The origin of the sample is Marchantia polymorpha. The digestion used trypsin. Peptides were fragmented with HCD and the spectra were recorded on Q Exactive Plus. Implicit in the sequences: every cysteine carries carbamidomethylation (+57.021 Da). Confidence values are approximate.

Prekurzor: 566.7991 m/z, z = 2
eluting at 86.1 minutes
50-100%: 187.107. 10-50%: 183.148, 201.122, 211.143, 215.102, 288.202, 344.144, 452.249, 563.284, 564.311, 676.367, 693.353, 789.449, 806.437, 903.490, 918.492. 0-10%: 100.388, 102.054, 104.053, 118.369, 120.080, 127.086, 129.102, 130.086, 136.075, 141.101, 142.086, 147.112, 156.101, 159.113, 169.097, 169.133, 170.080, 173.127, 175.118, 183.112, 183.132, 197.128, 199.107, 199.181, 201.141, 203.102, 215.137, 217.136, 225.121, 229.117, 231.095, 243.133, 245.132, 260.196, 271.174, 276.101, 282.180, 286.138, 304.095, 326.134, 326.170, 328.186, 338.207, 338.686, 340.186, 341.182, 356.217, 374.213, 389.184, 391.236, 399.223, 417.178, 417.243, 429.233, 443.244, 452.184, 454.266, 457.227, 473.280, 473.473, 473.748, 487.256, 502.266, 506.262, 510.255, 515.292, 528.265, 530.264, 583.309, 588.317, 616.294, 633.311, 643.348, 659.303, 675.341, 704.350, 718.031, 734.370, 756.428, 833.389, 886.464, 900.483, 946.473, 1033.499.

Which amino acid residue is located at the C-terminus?
Lysine (K)

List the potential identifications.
{"DVEILGDMLK": "99%"}

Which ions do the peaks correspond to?
immonium E 102.054
immonium M 104.053
y1-H2O 129.102
y1-NH3 130.086
y1 147.112
a2 187.107
int(VE-CO) 201.122
b2 215.102
int(EI-CO) 215.137
int(ML-CO) 217.136
int(EI-H2O) 225.121
int(VE) 229.117
int(EI) 243.133
int(ML) 245.132
y2 260.196
int(LGD) 286.138
int(GDM) 304.095
b3-H2O 326.134
int(EIL-H2O) 338.207
y6++ 338.686
b3 344.144
int(EIL) 356.217
y3-NH3 374.213
y3 391.236
int(ILGD) 399.223
int(LGDM) 417.178
b4 457.227
y4 506.262
y5 563.284
y6 676.367
y7 789.449
y8-H2O 900.483
y8 918.492
Another precursor seems to contribute: VSLEACVQAR, 2+, precursor 566.79. Ions: y1 175.118, b4 429.233, y4 473.280, y5 633.311, y6 704.350, y7 833.389, y8 946.473, y9 1033.499